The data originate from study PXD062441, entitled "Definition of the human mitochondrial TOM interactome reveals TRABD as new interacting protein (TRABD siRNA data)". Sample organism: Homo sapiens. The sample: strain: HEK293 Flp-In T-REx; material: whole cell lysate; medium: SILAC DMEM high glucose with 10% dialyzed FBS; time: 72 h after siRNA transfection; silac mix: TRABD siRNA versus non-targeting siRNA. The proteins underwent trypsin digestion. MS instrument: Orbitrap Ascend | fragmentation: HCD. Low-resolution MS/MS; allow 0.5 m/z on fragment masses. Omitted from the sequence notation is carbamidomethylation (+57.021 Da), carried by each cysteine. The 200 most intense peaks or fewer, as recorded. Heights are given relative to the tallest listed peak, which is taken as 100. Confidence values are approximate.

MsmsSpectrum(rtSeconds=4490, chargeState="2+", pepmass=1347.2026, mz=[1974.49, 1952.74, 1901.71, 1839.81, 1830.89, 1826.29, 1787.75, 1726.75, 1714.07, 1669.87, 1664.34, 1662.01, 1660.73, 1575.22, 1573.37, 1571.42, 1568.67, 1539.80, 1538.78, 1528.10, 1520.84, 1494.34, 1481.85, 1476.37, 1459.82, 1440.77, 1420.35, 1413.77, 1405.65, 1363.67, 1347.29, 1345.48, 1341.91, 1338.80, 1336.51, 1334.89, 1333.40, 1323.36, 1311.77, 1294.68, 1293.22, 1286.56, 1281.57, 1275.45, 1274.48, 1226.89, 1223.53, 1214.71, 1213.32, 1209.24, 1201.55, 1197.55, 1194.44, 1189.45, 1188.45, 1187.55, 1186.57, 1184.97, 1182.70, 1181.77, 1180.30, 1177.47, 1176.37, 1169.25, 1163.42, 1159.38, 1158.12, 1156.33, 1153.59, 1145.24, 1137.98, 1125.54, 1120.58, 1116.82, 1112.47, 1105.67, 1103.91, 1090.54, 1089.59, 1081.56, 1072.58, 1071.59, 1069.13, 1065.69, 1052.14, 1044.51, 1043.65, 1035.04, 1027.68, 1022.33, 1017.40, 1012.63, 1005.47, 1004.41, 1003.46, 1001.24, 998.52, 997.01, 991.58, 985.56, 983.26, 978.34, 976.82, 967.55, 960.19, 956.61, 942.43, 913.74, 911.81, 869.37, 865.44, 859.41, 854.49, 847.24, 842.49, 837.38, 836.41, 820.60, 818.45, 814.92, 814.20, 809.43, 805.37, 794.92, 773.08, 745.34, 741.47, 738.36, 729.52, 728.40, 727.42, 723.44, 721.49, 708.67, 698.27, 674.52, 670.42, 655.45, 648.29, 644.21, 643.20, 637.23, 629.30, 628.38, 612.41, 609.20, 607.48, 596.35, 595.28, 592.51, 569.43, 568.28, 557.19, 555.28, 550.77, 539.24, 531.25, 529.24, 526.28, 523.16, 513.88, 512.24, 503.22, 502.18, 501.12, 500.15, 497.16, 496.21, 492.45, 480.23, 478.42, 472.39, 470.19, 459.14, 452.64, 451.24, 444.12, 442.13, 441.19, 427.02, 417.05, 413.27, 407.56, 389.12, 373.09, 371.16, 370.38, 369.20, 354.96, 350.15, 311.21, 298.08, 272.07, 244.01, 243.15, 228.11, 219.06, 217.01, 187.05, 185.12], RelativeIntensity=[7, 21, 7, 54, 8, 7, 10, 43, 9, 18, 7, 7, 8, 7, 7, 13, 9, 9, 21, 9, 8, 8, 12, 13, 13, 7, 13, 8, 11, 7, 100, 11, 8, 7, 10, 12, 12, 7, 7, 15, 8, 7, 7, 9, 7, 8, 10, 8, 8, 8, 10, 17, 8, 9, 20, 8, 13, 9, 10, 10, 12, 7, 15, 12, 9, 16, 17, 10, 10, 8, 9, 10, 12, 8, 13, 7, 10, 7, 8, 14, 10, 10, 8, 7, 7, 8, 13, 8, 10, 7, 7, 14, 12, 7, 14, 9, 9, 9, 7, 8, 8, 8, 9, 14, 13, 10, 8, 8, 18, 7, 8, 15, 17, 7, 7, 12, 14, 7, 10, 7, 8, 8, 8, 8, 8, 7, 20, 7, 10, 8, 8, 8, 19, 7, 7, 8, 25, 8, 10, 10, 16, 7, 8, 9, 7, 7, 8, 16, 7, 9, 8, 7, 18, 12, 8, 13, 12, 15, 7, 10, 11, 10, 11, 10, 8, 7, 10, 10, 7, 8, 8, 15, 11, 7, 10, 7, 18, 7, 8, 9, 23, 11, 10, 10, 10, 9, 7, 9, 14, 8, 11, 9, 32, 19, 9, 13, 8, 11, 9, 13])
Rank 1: SLQDIIAILGMDELSEEDK(+8)LTVSR(+10) - 99%
Mods: a heavy SILAC label on K19 and a heavy SILAC label on R24
Molecular formula: C102[13C]12H195N23[15N]6O42S
Theoretical neutral mass: 2692.3960 Da
Precursor mass error: -2.0 ppm
Source protein: ATP synthase F(1) complex subunit beta, mitochondrial (ATP5F1B, P06576)
Location: 433-456
Taxon: Homo sapiens
Residues whose order the peaks leave open: S1-D4, D12-E13, S15-D18, K19-L20
Fragment ions: y1 (185.12), y2 (272.07), y3 (371.16), y4 (472.39), y6 (721.49), y10 (1181.77), y11 (1294.68), y13 (1538.78), y14 (1669.87), y15 (1726.75), y16 (1839.81), y17 (1952.74), b4 (444.12), b5 (557.19), b6 (670.42), b7 (741.47), b8 (854.49), b9 (967.55), b3-18 (311.21), b5-18 (539.24), b7-18 (723.44), a5 (529.24), y7 or b8-18 (836.41), y13 isotope (1539.80)